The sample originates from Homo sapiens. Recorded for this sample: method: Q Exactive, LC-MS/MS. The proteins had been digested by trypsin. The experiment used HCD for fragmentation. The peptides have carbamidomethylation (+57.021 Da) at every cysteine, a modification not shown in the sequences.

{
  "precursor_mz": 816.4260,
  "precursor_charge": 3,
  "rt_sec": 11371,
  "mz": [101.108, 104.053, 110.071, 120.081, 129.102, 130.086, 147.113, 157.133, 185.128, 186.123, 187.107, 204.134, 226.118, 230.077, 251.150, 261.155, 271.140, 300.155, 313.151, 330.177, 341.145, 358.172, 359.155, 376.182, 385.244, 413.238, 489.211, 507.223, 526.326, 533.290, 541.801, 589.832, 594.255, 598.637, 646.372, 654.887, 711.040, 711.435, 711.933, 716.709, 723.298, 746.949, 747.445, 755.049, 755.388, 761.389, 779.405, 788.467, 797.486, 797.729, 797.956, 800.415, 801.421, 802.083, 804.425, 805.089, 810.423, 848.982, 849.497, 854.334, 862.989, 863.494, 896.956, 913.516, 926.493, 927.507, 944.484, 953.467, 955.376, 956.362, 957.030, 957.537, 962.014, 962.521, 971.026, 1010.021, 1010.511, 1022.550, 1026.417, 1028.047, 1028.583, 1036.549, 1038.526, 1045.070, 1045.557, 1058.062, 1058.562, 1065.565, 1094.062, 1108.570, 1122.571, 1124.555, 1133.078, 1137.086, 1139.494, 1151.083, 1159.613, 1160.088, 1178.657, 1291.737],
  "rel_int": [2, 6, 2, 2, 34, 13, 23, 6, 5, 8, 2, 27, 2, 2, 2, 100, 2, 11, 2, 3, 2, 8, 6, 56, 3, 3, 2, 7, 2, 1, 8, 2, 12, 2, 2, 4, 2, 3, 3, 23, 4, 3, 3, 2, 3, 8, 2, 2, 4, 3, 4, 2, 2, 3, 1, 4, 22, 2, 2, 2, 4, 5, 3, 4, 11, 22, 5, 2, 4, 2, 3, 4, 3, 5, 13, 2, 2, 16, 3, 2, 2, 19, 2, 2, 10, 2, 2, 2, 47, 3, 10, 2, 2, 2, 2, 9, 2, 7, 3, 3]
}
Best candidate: LADLIERDRLLLATMESMN[Deamidated]GGK 99%
Chemical formula: C103H179N29O35S2
Matched intensity: 82%
Cleavages seen: 18 of 21
Source protein: Aldehyde dehydrogenase 1A1 (ALDH1A1, P00352)
Taxon: Homo sapiens
Neutral mass: 2446.256 Da
Order not shown by the fragments: L1-A2, R7-D8
Assignments: y1 = 147.11 | y2 = 204.13 | y3 = 261.16 | y4 = 376.18 | y5 = 507.22 | y6 = 594.26 | y7 = 723.30 | y8 = 854.33 | y9 = 955.38 | y10 = 1026.42 | y14²⁺ = 761.39 | y16²⁺ = 896.96 | y19³⁺ = 716.71 | y20³⁺ = 755.05 | b2 = 185.13 | b3 = 300.16 | b4 = 413.24 | b5 = 526.33 | b8 = 926.49 | b9²⁺ = 541.80 | b11²⁺ = 654.89 | b13²⁺ = 746.95 | b15²⁺ = 862.99 | b16²⁺ = 927.51 | b17²⁺ = 971.03 | b18²⁺ = 1036.55 | b19²⁺ = 1094.06 | b20²⁺ = 1122.57 | b21²⁺ = 1151.08 | y1-H2O = 129.10 | y1-NH3 = 130.09 | y2-H2O = 186.12 | y2-NH3 = 187.11 | y4-H2O = 358.17 | y4-NH3 = 359.16 | b9-NH3 = 1065.57 | b9-NH3²⁺ = 533.29 | b10-NH3 = 1178.66 | b10-NH3²⁺ = 589.83 | b11-NH3 = 1291.74 | b11-NH3²⁺ = 646.37 | b14-H2O²⁺ = 788.47 | b17-H2O²⁺ = 962.01 | b17-NH3²⁺ = 962.52 | a2 = 157.13 | a4 = 385.24 | p-H2O³⁺ = 810.42 | internal-N[Deamidated]GG = 230.08 | imm. K = 101.11 | imm. M = 104.05 | b13²⁺ isotope = 747.45 | y20³⁺ isotope = 755.39 | b15²⁺ isotope = 863.49